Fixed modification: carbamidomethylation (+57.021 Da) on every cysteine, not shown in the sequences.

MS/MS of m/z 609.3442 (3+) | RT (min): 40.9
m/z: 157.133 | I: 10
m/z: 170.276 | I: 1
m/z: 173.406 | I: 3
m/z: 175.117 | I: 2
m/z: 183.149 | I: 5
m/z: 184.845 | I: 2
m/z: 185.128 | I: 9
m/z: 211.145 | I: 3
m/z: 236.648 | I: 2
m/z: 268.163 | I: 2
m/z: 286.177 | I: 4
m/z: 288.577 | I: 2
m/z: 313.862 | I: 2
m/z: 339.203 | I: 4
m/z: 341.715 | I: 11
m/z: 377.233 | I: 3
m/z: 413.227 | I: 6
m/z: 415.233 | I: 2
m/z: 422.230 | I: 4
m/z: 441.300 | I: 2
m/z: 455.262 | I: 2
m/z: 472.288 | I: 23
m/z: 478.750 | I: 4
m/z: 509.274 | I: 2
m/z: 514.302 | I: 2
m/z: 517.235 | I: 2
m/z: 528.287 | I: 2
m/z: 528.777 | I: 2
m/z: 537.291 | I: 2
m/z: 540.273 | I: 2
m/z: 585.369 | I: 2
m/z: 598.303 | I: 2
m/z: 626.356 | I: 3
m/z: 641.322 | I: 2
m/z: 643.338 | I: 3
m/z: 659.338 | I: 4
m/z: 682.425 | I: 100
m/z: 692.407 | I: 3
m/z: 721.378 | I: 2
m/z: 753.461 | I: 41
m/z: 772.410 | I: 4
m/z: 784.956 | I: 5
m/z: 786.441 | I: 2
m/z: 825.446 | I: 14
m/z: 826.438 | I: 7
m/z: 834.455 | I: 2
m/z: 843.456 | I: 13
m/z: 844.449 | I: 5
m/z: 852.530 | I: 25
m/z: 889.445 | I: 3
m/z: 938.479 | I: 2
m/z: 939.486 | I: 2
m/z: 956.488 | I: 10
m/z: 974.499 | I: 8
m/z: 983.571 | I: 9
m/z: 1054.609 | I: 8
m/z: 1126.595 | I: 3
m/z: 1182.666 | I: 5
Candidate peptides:
  ALTATSVQAMVAPLPLSR (99%)
Modified residues: none
Chemical formula: C80H140N22O24S
Calculated monoisotopic mass: 1825.0132 Da
Mass error: -1.3 ppm
Source protein: Aspartate--tRNA(Asp/Asn) ligase (aspS, A0A0D8FR63)
Taxon: Ferrimicrobium acidiphilum
Residues whose order the peaks leave open: A1-L2, A4-V7, P15-S17
Assignments: a2 (157.13); y1 (175.12); int(PL-CO) (183.15); b2 (185.13); int(PL) (211.15); y4++ (236.65); b3-H2O (268.16); b3 (286.18); b4-H2O (339.20); y6++ (341.72); y7++ (377.23); y4-NH3 (455.26); y4 (472.29); y5 (585.37); b7-H2O (626.36); y6 (682.43); y7 (753.46); b8 (772.41); b9-H2O (825.45); b9-NH3 (826.44); b9 (843.46); y8 (852.53); b10-H2O (956.49); b10 (974.50); y9 (983.57); y10 (1054.61); b12-H2O (1126.60); y11 (1182.67)

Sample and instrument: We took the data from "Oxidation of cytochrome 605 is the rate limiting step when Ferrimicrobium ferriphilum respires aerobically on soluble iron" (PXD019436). The sample originates from Ferrimicrobium acidiphilum DSM 19497. Sample conditions: strain: DSM 19497; material: cells. The protein sample was treated with trypsin for digestion. MS instrument: Orbitrap Fusion | fragmentation: HCD.